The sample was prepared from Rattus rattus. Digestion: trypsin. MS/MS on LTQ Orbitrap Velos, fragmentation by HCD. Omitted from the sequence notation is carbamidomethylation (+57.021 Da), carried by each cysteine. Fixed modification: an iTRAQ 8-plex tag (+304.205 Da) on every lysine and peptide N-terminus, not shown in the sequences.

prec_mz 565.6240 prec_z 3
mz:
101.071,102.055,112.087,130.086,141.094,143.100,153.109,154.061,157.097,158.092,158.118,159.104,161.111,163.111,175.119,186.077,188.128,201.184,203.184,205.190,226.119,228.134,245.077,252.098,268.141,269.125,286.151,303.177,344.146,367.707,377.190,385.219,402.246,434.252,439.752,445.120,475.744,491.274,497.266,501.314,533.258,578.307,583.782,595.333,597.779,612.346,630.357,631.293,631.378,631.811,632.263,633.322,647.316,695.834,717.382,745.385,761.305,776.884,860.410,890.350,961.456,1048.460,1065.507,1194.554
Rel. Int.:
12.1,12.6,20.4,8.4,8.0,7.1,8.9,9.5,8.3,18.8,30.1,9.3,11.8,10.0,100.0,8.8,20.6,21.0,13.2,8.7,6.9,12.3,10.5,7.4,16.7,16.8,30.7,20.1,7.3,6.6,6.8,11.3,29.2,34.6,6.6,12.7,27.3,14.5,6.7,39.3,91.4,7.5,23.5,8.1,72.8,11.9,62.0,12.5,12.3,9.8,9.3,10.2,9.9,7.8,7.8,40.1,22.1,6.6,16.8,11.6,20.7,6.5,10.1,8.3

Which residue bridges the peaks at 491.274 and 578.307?
The residue matching the gap of 87.033 is serine (S), residue mass 87.032.

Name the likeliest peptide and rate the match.
EGSRTDDEVVQR
Reliability: 0.99
Close rivals: n/a

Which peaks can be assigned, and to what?
175.119 [y1], 303.177 [y2], 402.246 [y3], 501.314 [y4], 630.357 [y5], 745.385 [y6], 860.410 [y7], 961.456 [y8], 434.252 [b1], 491.274 [b2], 578.307 [b3], 367.707 [b4++], 475.744 [b6++], 1065.507 [b7], 533.258 [b7++], 1194.554 [b8], 597.779 [b8++], 647.316 [b9++], 158.092 [y1-NH3], 286.151 [y2-NH3], 385.219 [y3-NH3], 612.346 [y5-H2O], 717.382 [b4-NH3], 228.134 [VQ internal], 245.077 [DE internal], 344.146 [DEV internal], 101.071 [imm Q], 102.055 [imm E], 112.087 [imm R-NH3]

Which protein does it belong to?
Endoplasmin (Hsp90b1, Q66HD0, Rattus norvegicus), residues 40 to 51.

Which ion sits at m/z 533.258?
m/z 533.258 is assigned as b7++, that is, the first 7 residues (EGSRTDD), charge 2+.

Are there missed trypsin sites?
After R4; 1 in total.